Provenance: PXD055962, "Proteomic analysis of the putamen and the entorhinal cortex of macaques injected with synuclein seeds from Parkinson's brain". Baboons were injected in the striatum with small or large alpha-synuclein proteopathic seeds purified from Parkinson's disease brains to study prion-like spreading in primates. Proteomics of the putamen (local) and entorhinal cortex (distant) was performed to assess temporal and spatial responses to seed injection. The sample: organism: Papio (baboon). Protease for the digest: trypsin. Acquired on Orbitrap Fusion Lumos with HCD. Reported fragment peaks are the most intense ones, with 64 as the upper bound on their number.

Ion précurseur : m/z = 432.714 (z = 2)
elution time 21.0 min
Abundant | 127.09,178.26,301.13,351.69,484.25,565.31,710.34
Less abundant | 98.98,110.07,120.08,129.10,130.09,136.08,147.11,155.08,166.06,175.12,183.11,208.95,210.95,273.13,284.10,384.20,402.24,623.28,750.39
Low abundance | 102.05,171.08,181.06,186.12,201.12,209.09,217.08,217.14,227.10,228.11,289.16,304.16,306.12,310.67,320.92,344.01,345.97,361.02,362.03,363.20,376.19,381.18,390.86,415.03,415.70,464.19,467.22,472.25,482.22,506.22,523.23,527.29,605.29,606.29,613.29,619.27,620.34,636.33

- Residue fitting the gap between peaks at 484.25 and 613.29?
  The residue matching the gap of 129.04 is glutamate (E), residue mass 129.04.

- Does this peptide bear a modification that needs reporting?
  No reportable modification.

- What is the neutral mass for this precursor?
  (m/z − 1.00728) × 2 = 863.413 Da.

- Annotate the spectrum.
  710.34 y6, 127.09 a2, 484.25 y4, 175.12 y1, 155.08 b2, 102.05 imm E, 467.22 y4-NH3, 381.18 b4, 613.29 y5

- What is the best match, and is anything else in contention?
  #1 GPPEPPDR (0.98)

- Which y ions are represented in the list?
  y1, y4, y5 and y6.

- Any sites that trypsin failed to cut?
  None present.

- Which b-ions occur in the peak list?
  b2 and b4.